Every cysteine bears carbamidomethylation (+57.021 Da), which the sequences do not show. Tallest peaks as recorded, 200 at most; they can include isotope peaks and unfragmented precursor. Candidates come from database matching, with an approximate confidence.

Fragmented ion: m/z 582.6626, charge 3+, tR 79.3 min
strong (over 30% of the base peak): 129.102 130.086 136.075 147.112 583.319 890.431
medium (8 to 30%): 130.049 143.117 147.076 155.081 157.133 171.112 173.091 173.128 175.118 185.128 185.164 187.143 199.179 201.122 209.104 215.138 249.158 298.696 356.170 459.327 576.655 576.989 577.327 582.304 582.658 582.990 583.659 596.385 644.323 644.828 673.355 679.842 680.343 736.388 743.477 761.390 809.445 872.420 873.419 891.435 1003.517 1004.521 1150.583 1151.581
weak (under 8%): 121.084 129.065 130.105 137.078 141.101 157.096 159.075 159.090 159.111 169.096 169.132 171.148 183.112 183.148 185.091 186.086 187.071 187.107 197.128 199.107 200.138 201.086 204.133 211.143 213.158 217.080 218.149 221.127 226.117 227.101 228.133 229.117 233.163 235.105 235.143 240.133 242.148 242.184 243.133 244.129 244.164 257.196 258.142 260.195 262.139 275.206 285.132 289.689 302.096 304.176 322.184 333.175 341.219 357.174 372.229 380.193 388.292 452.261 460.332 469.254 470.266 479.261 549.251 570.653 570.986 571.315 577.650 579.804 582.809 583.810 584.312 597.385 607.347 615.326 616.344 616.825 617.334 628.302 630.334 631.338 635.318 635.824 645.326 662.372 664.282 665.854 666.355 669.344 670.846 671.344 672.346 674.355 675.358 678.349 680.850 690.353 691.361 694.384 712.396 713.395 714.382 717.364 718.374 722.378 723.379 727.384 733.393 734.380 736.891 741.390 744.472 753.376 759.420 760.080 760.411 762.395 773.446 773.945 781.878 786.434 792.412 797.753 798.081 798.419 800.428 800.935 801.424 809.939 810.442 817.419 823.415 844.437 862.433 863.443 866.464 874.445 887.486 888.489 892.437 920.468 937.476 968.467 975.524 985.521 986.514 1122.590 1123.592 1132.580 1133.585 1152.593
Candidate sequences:
1. EALRYGAEIFHALKK, high
Monoisotopic mass: 1744.9624 Da
Share of listed intensity explained: 57%
Bonds covered: 11 of 14
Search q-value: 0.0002
Precursor neutral mass: 1744.966 Da
Order not fixed by the main ion series: E1-A2, L3-R4, Y5-G6
Explained peaks: y1-H2O = 129.102 | Imm-Y = 136.075 | b8 = 890.431 | y1 = 147.112 | y1-NH3 = 130.086 | precursor^3 2nd isotope = 583.319 | b8 isotope = 891.435 | b10 = 1150.583 | precursor^3 isotope = 582.990 | b11^2 = 644.323 | b9 = 1003.517 | b12^2 = 679.842 | y5 = 596.385 | b8-H2O = 872.420 | b10 isotope = 1151.581 | b12^2 isotope = 680.343 | precursor^3 3rd isotope = 583.659 | y4 = 459.327 | precursor-H2O^3 isotope = 576.989 | int AL-CO = 157.133 | b11^2 isotope = 644.828 | precursor^3 = 582.658 | precursor-H2O^3 = 576.655 | b7 = 761.390 | int AL = 185.128 | b9 isotope = 1004.521 | int EI-CO = 215.138 | b13^2 = 736.388 | int HA = 209.104 | y5^2 = 298.696 | a2 = 173.091 | int FHA = 356.170 | precursor-H2O^3 2nd isotope = 577.327 | b8-H2O isotope = 873.419 | b2 = 201.086 | y2 = 275.206 | y1-H2O isotope = 130.105 | b6-H2O = 672.346 | b11-H2O^2 = 635.318 | a8 = 862.433 | b14^2 = 800.428 | int FH = 285.132 | b11^2 2nd isotope = 645.326 | int IFHA = 469.254 | a10 = 1122.590 | y6^2 = 372.229 | y11-NH3^2 = 630.334 | int HAL = 322.184 | int LK = 242.184 | y13^2 = 773.446 | b14^2 isotope = 800.935 | b6 = 690.353 | b4-H2O = 452.261 | b10-H2O isotope = 1133.585 | y3 = 388.292 | b7 isotope = 762.395 | b10 2nd isotope = 1152.593 | b5-H2O = 615.326 | b8 2nd isotope = 892.437 | a8 isotope = 863.443 | b10-H2O = 1132.580 | int GA = 129.065 | a10 isotope = 1123.592 | a7 = 733.393 | int EI = 243.133 | Imm-Y isotope = 137.078 | y13^2 isotope = 773.945 | b4 = 470.266 | int FHA isotope = 357.174 | a9 = 975.524 | b13^2 isotope = 736.891 | b11-H2O^2 isotope = 635.824 | b13-H2O^2 = 727.384 | b12^2 2nd isotope = 680.850 | y2-H2O = 257.196 | y5 isotope = 597.385 | b6 isotope = 691.361 | y4 isotope = 460.332

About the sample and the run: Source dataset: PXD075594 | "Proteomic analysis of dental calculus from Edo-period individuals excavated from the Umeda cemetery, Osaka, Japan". Sample details: organism: Homo sapiens; material: dental calculus (archaeological). Enzyme: trypsin. Acquired on Q Exactive Plus with HCD.